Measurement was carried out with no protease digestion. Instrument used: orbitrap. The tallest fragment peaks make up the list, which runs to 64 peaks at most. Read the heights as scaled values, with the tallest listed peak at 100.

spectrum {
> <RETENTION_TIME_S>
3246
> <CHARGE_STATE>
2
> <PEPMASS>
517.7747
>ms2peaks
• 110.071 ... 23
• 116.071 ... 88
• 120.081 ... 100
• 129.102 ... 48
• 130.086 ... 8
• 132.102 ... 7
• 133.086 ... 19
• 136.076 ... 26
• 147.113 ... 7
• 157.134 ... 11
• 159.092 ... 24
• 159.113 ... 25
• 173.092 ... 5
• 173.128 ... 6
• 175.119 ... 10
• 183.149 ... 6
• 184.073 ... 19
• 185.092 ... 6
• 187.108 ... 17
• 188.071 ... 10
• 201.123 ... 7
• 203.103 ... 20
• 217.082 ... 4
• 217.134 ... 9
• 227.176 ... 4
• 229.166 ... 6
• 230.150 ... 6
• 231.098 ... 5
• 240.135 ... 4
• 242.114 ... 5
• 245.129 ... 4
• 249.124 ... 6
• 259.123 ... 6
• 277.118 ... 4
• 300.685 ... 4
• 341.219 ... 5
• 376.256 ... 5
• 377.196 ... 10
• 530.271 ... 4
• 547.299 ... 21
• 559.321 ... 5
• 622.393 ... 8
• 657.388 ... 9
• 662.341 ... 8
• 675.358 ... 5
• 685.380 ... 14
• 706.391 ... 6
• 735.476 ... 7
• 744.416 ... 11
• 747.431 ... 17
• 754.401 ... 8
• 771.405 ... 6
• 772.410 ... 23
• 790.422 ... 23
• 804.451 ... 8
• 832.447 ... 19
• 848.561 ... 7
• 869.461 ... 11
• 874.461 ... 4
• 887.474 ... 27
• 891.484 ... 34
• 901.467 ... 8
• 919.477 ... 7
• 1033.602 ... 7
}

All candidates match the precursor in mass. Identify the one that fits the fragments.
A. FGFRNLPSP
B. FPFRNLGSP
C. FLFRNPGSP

Candidate B.

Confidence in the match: high, 99%
Assignments:
116.071 → y1+
203.103 → y2+
790.422 → y7+
887.474 → y8+
245.129 → b2+
662.341 → b5+
832.447 → b7+
919.477 → b8+
185.092 → y2-H2O+
242.114 → y3-H2O+
772.410 → y7-H2O+
869.461 → y8-H2O+
901.467 → b8-H2O+
217.134 → a2+
804.451 → a7+
891.484 → a8+
685.380 → int(PFRNLG)
120.081 → imm(F)